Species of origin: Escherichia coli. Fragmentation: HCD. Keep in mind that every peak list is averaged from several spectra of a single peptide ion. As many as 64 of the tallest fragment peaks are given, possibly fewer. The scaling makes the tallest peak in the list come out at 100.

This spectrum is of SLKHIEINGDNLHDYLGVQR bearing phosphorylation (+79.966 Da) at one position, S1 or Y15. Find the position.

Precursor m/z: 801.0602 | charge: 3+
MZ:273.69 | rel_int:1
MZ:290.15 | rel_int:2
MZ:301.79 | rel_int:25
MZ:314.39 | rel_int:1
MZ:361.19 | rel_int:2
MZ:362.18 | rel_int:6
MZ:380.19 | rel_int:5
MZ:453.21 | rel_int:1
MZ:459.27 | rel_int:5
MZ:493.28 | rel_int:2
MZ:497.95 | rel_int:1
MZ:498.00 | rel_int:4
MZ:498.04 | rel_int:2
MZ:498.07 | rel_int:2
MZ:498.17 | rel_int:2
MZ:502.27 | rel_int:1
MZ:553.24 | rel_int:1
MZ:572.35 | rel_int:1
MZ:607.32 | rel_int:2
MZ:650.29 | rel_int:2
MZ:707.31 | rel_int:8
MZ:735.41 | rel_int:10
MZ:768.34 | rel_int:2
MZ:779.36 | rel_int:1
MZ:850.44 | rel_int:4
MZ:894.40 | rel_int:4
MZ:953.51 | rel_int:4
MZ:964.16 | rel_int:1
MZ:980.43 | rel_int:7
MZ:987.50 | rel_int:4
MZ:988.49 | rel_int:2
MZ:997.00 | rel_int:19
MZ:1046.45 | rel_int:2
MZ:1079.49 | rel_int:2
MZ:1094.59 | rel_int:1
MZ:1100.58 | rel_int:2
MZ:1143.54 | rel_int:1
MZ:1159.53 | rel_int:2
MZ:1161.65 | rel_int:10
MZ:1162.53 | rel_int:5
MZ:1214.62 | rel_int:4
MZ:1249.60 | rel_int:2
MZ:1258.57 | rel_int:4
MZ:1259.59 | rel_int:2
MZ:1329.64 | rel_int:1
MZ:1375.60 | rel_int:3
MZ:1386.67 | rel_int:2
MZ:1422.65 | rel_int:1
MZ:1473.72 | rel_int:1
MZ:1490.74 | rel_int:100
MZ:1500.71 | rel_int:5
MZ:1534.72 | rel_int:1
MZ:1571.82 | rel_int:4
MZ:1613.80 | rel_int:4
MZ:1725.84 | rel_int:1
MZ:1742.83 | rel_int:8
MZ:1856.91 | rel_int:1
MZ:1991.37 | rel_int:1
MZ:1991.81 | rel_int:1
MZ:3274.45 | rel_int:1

The peptide is S[+79.9663]LKHIEINGDNLHDYLGVQR; the site is S1. y6 at 735.41, y17++ at 997.00 and y15 at 1742.83: consistent with S1, not with Y15.

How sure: 0.99
Fragment ions: {"y17++": 997.00, "y6": 735.41, "y15": 1742.83, "int HIE-H2O": 362.18, "y13": 1500.71, "y4": 459.27, "int HIE": 380.19, "y8": 987.50, "y14": 1613.80, "y10": 1214.62, "y7": 850.44, "int HIEI": 493.28, "y17-NH3++": 988.49, "y12": 1386.67, "y9": 1100.58, "b13-NH3": 1534.72, "y5": 572.35, "y11": 1329.64}